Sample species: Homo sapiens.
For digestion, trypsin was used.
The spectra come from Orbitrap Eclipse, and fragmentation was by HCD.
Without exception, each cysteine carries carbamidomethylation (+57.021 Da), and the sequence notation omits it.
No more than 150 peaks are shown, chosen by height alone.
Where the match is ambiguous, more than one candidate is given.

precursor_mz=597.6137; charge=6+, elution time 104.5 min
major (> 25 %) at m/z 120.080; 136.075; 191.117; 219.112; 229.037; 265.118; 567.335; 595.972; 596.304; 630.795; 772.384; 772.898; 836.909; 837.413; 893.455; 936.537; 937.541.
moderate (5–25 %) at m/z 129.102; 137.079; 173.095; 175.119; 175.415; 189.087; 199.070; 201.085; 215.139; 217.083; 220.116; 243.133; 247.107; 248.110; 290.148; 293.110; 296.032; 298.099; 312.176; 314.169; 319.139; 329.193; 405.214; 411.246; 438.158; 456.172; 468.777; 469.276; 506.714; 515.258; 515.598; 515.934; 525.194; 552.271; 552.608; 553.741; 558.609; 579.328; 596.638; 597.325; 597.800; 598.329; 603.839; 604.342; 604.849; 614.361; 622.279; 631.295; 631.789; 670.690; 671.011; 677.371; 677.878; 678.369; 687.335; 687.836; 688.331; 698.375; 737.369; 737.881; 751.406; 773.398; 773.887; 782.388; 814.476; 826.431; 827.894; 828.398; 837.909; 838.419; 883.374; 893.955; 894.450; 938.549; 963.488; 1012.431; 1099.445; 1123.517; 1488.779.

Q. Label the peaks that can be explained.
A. {"136.075": "imm(Y)", "137.079": "imm(Y) iso1", "175.119": "y1", "189.087": "internal SE-CO", "199.070": "internal SE-H2O", "201.085": "internal EA", "215.139": "internal LE-CO", "217.083": "internal SE", "243.133": "internal LE", "265.118": "a2", "293.110": "b2", "312.176": "y2", "314.169": "internal LEA", "405.214": "y7-NH3++", "411.246": "y3", "438.158": "b3-H2O", "456.172": "b3", "515.258": "y13+++", "525.194": "b4-H2O", "553.741": "y9-NH3++", "567.335": "y5", "595.972": "y15+++", "596.304": "y15+++ iso1", "596.638": "y15+++ iso2", "622.279": "y10-NH3++", "630.795": "y10++", "631.295": "y10++ iso1", "687.335": "y11++", "687.836": "y11++ iso1", "698.375": "y6", "772.384": "y13++", "826.431": "y7", "827.894": "y14-H2O++", "828.398": "y14-NH3++", "836.909": "y14++", "837.413": "y14++ iso1", "837.909": "y14++ iso2", "893.455": "y15++", "893.955": "y15++ iso1", "894.450": "y15++ iso2", "963.488": "y8", "1123.517": "y9"}

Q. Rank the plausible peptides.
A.
#1 EYYSEADASHCIQQILEAVLHCHQMGVVHR	firm